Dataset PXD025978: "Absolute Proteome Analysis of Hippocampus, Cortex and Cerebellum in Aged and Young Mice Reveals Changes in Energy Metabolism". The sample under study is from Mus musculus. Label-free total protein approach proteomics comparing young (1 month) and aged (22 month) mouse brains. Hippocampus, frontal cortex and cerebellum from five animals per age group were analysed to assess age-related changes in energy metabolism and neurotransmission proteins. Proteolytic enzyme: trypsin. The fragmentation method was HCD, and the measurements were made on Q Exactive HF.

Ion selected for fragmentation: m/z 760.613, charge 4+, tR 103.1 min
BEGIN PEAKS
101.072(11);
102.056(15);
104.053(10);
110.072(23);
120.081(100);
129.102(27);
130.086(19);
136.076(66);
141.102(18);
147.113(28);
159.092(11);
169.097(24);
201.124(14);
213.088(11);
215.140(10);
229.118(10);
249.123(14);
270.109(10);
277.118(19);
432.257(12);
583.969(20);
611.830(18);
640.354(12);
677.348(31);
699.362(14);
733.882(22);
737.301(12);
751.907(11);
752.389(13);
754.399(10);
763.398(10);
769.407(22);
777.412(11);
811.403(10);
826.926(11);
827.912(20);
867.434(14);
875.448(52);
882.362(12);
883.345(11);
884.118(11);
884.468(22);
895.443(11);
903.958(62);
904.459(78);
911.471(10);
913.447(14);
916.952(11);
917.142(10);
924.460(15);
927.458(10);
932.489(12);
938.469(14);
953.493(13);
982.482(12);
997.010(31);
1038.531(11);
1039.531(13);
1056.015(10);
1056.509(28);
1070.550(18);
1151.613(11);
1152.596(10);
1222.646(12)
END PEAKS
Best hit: EFTMNNYFSVGPDALMALNFHAHREK (0.99)
Mods: none; Calculated mass: 3038.4167 Da; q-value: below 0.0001; Precursor neutral mass: 3038.423 Da; Order not shown by the fragments: E1-F2, T3-N6, N19-F20, A22-H23, R24-E25
Fragment matches:
BEGIN PEAKS
101.072(11) "?";
102.056(15) "a1";
104.053(10) "immonium M";
110.072(23) "immonium H";
120.081(100) "immonium F";
129.102(27) "y1-H2O";
130.086(19) "y1-NH3";
136.076(66) "immonium Y";
141.102(18) "?";
147.113(28) "y1";
159.092(11) "?";
169.097(24) "?";
201.124(14) "?";
213.088(11) "internal PD";
215.140(10) "?";
229.118(10) "?";
249.123(14) "a2";
270.109(10) "internal GPD";
277.118(19) "b2";
432.257(12) "y3";
583.969(20) "y15(3+)";
611.830(18) "y10(2+)";
640.354(12) "y5";
677.348(31) "y11(2+)";
699.362(14) "?";
733.882(22) "y12(2+)";
737.301(12) "b6";
751.907(11) "?";
752.389(13) "?";
754.399(10) "?";
763.398(10) "?";
769.407(22) "y13(2+)";
777.412(11) "y6";
811.403(10) "?";
826.926(11) "y14(2+)";
827.912(20) "?";
867.434(14) "?";
875.448(52) "y15(2+)";
882.362(12) "?";
883.345(11) "?";
884.118(11) "?";
884.468(22) "?";
895.443(11) "y16-NH3(2+)";
903.958(62) "y16(2+)";
904.459(78) "y16(2+)+i";
911.471(10) "?";
913.447(14) "?";
916.952(11) "?";
917.142(10) "?";
924.460(15) "?";
927.458(10) "?";
932.489(12) "?";
938.469(14) "?";
953.493(13) "y17(2+)";
982.482(12) "?";
997.010(31) "y18(2+)";
1038.531(11) "y8";
1039.531(13) "y8+i";
1056.015(10) "?";
1056.509(28) "?";
1070.550(18) "y19(2+)";
1151.613(11) "y9";
1152.596(10) "?";
1222.646(12) "y10"
END PEAKS